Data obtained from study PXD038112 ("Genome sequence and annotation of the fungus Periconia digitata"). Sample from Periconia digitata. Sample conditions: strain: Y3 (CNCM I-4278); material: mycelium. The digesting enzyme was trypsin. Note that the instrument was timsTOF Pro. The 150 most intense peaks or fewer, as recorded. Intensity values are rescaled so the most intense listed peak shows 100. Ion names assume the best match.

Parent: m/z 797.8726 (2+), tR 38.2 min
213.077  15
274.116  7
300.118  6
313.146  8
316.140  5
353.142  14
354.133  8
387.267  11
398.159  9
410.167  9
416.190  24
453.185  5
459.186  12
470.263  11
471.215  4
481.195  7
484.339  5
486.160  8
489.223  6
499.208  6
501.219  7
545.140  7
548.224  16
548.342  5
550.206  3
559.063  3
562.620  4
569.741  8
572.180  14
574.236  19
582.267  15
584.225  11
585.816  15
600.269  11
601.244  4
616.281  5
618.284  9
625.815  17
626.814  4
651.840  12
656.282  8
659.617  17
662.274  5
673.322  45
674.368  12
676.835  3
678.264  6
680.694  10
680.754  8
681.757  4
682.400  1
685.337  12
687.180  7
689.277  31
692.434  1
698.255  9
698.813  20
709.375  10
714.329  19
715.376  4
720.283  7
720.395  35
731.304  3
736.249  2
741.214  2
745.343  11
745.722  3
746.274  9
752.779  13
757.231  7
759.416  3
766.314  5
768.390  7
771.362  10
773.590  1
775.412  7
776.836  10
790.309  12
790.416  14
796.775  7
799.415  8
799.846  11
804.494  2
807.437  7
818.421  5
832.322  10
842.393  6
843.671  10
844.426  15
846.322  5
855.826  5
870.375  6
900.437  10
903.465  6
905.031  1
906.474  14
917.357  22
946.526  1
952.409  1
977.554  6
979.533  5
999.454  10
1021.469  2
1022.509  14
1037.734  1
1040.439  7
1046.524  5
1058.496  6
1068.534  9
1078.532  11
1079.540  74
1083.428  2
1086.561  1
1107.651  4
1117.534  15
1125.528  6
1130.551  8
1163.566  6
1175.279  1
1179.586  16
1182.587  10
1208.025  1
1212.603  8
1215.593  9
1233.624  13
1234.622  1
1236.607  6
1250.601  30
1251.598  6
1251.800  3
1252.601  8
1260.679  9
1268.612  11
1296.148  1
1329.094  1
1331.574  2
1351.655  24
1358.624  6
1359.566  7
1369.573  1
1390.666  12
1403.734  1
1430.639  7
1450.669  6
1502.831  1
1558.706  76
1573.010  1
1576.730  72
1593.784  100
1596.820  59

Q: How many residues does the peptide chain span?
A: 15 residues in total.

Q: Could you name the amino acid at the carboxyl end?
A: R (arginine).

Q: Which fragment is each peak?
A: y3 (387.27), b5-H2O (398.16), b6-H2O (499.21), b7 (574.24), y11 2+ (625.82), b8 (689.28), y6 (720.40), y7 (906.47), y9 (1078.53), y10 (1179.59), y11 (1250.60), y11 isotope (1251.60), y11 2nd isotope (1252.60), y12 (1351.66), y13-H2O (1390.67)

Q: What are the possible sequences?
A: DAGTATGDWFGELVR
Est. probability: 0.99
Competing matches: none

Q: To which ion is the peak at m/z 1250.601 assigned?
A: The m/z 1250.601 peak is y11, meaning the last 11 residues (ATGDWFGELVR), charge 1+.

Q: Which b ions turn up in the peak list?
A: b7 and b8.

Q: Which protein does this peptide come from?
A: FAD dependent oxidoreductase domain-containing protein (PDIGIT_LOCUS5545, A0A9W4UAU9), residues 99 to 113.